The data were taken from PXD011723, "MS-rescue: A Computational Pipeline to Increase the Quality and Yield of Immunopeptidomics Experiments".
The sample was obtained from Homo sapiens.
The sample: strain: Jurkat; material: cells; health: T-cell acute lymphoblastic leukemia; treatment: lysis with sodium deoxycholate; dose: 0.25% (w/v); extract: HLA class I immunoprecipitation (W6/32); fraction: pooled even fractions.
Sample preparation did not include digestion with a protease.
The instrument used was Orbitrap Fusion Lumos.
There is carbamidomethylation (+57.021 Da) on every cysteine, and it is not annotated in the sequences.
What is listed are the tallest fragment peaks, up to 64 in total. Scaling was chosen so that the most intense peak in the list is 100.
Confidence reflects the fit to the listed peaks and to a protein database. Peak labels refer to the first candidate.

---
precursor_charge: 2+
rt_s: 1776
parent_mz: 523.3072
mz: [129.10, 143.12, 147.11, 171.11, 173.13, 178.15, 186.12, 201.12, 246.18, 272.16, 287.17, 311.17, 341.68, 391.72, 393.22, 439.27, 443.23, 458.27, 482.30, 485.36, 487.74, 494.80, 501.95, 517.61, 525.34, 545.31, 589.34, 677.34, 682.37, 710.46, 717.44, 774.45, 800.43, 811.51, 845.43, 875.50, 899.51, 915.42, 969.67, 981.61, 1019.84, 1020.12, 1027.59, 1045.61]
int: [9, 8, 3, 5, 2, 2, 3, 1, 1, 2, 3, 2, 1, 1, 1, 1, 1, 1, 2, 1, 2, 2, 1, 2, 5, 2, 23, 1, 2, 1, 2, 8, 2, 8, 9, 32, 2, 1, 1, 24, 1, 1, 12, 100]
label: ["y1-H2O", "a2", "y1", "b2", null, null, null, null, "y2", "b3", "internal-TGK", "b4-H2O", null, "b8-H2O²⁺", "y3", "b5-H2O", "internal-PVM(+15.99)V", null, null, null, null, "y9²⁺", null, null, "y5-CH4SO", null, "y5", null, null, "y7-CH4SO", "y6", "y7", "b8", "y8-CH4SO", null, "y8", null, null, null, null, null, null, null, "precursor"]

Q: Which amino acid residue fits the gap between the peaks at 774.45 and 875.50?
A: The separation is 101.05, consistent with threonine (T) at residue mass 101.05.

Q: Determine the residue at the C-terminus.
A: Lysine [K].

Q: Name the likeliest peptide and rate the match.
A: GLTGKPVM(+15.99)VK
Probability correct: 0.99

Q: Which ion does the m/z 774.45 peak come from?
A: At m/z 774.45: y7, corresponding to the last 7 residues (GKPVMVK), charge 1+.

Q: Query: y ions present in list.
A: y1, y2, y3, y5, y6, y7, y8 and y9.

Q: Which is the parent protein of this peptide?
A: Small nuclear ribonucleoprotein F (SNRPF, P62306), residues 13 to 22.